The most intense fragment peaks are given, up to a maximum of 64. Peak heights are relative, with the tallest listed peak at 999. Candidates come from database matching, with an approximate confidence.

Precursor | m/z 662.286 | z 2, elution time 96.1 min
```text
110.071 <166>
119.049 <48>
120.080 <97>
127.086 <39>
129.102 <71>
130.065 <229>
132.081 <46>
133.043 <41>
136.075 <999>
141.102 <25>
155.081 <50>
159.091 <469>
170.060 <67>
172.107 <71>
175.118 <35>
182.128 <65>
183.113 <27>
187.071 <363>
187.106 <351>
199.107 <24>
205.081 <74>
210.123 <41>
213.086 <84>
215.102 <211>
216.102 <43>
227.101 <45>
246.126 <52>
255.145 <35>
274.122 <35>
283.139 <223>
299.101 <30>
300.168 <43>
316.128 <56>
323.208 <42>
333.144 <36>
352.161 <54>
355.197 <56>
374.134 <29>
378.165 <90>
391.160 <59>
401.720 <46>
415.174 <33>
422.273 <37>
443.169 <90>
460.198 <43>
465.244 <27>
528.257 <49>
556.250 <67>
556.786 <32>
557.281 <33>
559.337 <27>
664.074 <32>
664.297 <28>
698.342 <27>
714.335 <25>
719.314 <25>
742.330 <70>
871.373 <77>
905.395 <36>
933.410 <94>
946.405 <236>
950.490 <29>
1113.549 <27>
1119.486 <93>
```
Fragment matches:
205.081,y2
391.160,y3
946.405,y8
215.102,b2
378.165,b3
933.410,b8
1119.486,b9
187.071,y2-H2O
187.106,a2
127.086,internal-PG-CO
155.081,internal-PG
246.126,internal-C[Carbamidomethyl]L-CO
274.122,internal-C[Carbamidomethyl]L
283.139,internal-PGQ
300.168,internal-LW
316.128,internal-WE
443.169,internal-PGQC[Carbamidomethyl]
460.198,internal-C[Carbamidomethyl]LW
556.250,internal-PGQC[Carbamidomethyl]L
742.330,internal-PGQC[Carbamidomethyl]LW
133.043,Imm-C(cam)
136.075,Imm-Y
159.091,Imm-W
Candidate sequences:
- DVYPGQC[Carbamidomethyl]LWEG: 35%
Precursor neutral mass: 1322.557 Da

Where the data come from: Taxon: Homo sapiens. Sample conditions: strain: Expi293F; material: purified recombinant PBAF complex bound to acetylated nucleosome; treatment: DSS cross-linking with ADP-BeF3. Protein digestion was performed with trypsin. MS2 spectra: HCD, acquired on Q Exactive.